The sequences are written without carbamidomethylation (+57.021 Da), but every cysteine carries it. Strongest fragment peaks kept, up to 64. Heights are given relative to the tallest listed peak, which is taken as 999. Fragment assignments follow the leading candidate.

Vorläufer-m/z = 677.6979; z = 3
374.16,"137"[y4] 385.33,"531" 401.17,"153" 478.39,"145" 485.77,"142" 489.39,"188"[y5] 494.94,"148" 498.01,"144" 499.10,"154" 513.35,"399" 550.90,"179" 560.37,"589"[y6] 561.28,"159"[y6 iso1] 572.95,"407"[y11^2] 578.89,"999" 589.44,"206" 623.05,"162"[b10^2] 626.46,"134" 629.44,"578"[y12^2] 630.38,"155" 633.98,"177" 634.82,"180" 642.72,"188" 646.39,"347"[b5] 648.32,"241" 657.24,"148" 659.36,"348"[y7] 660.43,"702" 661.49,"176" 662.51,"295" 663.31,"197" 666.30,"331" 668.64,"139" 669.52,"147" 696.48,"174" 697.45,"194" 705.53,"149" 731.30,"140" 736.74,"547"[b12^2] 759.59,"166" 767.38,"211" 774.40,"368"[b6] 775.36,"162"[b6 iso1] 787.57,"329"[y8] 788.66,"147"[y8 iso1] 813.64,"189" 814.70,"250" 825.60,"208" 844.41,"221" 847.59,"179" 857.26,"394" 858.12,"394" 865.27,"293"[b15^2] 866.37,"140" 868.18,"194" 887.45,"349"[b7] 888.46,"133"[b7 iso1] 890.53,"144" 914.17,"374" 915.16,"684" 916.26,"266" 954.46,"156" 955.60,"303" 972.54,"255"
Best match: LQQEFQLTQQQVADAVGK
Reliability: 0.99
Formula: C88H143N25O30; Calculated mass: 2030.0433 Da; Explained intensity: 31%; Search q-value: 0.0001; Measured neutral mass: 2030.072 Da; Order not fixed by the main ion series: L1-F5, T8-Q10, V16-K18

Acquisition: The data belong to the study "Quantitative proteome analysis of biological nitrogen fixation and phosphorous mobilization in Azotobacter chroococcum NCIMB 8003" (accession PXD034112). Sample conditions: organism: Azotobacter chroococcum; strain: NCIMB 8003; material: cells. Protein digestion was performed with trypsin. The measurements used Orbitrap Fusion as the mass spectrometer and CID for fragmentation. Expect fragment mass errors of up to 0.5 m/z.